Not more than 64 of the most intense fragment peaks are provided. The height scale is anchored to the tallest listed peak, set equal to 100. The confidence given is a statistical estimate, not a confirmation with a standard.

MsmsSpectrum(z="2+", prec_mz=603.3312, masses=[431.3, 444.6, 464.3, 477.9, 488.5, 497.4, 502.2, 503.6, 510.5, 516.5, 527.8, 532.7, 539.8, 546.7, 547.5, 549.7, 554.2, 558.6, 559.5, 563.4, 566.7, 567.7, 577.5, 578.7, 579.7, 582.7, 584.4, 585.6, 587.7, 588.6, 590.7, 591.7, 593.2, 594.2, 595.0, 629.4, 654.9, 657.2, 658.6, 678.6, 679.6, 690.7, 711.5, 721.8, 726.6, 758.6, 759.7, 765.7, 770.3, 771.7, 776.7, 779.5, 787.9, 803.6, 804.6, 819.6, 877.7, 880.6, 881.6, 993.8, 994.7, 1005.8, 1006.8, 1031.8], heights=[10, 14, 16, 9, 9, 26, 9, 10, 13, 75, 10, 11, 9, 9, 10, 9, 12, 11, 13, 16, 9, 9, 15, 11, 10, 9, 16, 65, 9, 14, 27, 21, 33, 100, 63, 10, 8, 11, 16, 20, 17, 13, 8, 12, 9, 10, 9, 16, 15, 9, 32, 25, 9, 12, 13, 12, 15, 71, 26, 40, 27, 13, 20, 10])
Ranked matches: {"VLITTDVW(diox)AR": "probable"}
Modified residues: dioxidation on W8
Calculated monoisotopic mass: 1204.6452 Da
Mass error: +2.2 ppm
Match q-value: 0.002
Protein: RNA helicase (SELMODRAFT_164382, D8QNK4)
Protein positions: 320-329
Protein's organism: Selaginella moellendorffii
Peak assignments: 464.3 is y3; 497.4 is y8(2+); 510.5 is b5-18; 563.4 is y4; 594.2 is prec-18(2+); 678.6 is y5; 779.5 is y6; 880.6 is y7; 881.6 is y7 M+1; 993.8 is y8; 994.7 is y8 M+1; 1031.8 is b9

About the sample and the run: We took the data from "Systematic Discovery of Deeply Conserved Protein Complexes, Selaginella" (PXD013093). The sample derives from Selaginella moellendorffii. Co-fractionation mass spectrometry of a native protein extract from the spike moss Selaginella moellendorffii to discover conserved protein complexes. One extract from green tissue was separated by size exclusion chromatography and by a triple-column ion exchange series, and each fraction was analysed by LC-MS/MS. Enzyme used for proteolysis: trypsin. MS instrument: Orbitrap Fusion Lumos. Fragment m/z values are accurate only to about 0.5.